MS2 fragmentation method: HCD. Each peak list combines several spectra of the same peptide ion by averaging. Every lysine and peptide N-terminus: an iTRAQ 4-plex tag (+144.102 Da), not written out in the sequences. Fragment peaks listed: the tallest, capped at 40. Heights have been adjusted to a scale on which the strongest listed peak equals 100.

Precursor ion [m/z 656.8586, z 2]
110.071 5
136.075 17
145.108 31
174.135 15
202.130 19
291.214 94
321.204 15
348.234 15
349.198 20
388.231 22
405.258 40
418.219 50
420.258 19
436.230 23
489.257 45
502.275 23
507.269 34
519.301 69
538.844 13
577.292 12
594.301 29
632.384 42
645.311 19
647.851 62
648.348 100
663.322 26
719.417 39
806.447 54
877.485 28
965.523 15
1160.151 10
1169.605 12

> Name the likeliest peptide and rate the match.
GFSASSLNNK
Confidence: very strong, 99%

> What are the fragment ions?
tag ion (145.108); a1+ (174.135); b1+ (202.130); y1+ (291.214); a2+ (321.204); b2+ (349.198); y2-NH3+ (388.231); y2+ (405.258); b3-H2O+ (418.219); b3+ (436.230); b4-H2O+ (489.257); y3-NH3+ (502.275); b4+ (507.269); y3+ (519.301); b5+ (594.301); y4+ (632.384); precursor-H2O++ (647.851); precursor-NH3++ (648.348); b6-H2O+ (663.322); y5+ (719.417); y6+ (806.447); y7+ (877.485)

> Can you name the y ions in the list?
y1, y2, y3, y4, y5, y6 and y7.

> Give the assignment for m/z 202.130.
It is b1+ at m/z 202.130: the first residue (G), charge 1+.

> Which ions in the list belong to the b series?
b1, b2, b3, b4 and b5.